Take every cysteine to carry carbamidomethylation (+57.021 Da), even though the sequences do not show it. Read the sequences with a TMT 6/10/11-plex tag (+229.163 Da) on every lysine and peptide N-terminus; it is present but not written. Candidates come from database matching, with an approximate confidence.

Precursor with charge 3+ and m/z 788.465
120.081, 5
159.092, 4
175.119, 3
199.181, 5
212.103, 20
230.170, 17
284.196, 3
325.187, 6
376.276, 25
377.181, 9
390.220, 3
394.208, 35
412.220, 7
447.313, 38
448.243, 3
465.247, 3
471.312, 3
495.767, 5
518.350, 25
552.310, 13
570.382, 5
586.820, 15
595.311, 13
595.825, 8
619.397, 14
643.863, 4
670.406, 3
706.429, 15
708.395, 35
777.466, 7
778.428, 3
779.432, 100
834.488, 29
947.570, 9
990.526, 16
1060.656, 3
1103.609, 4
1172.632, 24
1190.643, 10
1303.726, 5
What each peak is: 376.276: y1 +K, 447.313: y2 +A, 518.350: y3 +A, 619.397: y4 +T, 706.429: y5 +S, 777.466: y6 +A, 834.488: y7 +G, 947.570: y8 +I, 1060.656: y9 +I, 448.243: b2 +MS, 595.311: b3 +F, 708.395: b4 +I, 779.432: b5 +A, 990.526: b7 +PN, 1103.609: b8 +L, 1190.643: b9 +S, 1303.726: b10 +I, 1172.632: b9-H2O, 212.103: int PN, 284.196: int IIG, 325.187: int PNL, 412.220: int PNLS, 120.081: immonium F, 230.170: cleaved tag
Peptide: MSFIAPNLSIIIGASTAAK
Certainty: 99%
Mods: only the fixed ones
Molecular formula: C102[13C]8H185N23[15N]2O29S
Calculated mass: 2362.3700 Da
Share of listed intensity explained: 78%
Measured neutral mass: 2362.373 Da

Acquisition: Taxonomy: Homo sapiens. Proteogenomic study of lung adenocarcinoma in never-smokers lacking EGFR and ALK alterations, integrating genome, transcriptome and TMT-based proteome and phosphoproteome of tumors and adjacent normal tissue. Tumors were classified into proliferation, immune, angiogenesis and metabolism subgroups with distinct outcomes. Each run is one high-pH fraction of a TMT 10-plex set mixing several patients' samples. Recorded for this sample: material: lung tissue; clinical group: never-smoker lung adenocarcinoma without EGFR or ALK alteration; extract: tryptic peptides, high-pH reversed-phase fraction, global proteome; fraction: 10. Digestion protease: trypsin. The mass spectrometer used was Q Exactive, with HCD as the fragmentation method.